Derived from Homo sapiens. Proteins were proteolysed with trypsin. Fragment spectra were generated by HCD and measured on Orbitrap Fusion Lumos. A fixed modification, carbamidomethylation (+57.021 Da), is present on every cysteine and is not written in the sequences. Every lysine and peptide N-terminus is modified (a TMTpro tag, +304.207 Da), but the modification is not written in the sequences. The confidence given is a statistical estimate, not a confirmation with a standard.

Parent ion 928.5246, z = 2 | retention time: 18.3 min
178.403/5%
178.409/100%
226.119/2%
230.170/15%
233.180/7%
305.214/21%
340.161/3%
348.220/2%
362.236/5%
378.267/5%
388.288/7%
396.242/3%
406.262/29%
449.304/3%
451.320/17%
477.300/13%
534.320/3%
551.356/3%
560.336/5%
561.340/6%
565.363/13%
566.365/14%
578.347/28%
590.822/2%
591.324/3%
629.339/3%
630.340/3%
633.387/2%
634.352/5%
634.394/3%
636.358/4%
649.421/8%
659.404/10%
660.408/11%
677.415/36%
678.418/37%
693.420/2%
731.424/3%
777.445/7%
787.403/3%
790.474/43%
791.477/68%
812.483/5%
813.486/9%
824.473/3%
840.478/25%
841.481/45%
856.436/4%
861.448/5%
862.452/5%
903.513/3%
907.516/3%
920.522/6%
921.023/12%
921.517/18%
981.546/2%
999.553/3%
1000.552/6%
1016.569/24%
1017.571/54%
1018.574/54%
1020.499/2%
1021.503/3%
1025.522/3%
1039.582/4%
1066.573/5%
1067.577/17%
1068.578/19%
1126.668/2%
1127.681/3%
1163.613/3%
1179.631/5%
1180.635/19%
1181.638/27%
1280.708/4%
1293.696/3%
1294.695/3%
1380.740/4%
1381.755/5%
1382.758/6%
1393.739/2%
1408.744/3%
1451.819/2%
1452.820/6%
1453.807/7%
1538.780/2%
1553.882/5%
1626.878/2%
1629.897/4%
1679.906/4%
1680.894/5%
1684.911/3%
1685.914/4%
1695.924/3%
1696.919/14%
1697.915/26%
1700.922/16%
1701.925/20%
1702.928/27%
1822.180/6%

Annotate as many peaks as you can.
y4+ at 790.474; b4+ at 677.415; b1+ at 406.262; b3+ at 578.347; b5+ at 840.478; y6+ at 1016.569; tag ion at 305.214; y1+ at 451.320; y2+ at 565.363; b2+ at 477.300; b4-H2O+ at 659.404; a4+ at 649.421; b7+ at 1066.573; b3-H2O+ at 560.336; y7+ at 1179.631; a1+ at 378.267; a5+ at 812.483; internal PQN at 340.161; a2+ at 449.304; y3+ at 693.420

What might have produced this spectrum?
TATVYPEPQNK
Posterior probability: 99%

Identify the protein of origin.
NADP-dependent malic enzyme (ME1, P48163), residues 526 to 536.

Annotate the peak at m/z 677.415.
Ion b4+ is the peak at m/z 677.415: the first 4 residues (TATV), charge 1+.

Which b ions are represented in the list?
b1, b2, b3, b4, b5 and b7.